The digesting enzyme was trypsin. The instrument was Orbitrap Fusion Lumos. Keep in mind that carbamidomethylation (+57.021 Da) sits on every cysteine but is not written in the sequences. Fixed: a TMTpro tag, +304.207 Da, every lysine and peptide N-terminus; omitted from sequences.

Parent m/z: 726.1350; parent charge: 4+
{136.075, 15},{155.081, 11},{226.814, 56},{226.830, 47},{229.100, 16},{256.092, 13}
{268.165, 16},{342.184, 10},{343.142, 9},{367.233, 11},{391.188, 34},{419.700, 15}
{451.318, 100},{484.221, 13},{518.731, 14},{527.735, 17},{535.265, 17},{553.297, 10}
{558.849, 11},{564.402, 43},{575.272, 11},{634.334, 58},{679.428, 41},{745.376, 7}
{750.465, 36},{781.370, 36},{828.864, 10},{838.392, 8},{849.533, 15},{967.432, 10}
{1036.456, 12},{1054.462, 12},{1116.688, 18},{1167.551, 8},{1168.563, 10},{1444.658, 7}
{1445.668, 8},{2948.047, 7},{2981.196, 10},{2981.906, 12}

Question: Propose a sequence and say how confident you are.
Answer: DDVM[Oxidation]GESLYNPMLPGIVADLK - high, 99%

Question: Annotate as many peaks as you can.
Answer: 136.075 (immonium Y), 155.081 (internal-PG), 229.100 (internal-PM), 268.165 (internal-LPG), 342.184 (internal-PML), 343.142 (internal-NPM), 367.233 (internal-PGIV), 451.318 (y1), 535.265 (b2), 553.297 (internal-PGIVAD), 558.849 (y8 2+), 564.402 (y2), 634.334 (b3), 679.428 (y3), 750.465 (y4), 781.370 (b4), 838.392 (b5), 849.533 (y5), 967.432 (b6), 1036.456 (b7-H2O), 1054.462 (b7), 1116.688 (y8), 1167.551 (b8), 1168.563 (b8 iso1), 1444.658 (b10), 1445.668 (b10 iso1)

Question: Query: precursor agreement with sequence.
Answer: The m/z calculates to 726.1363, so the error is -1.8 ppm.

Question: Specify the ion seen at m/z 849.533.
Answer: It is y5 at m/z 849.533: the last 5 residues (VADLK), charge 1+.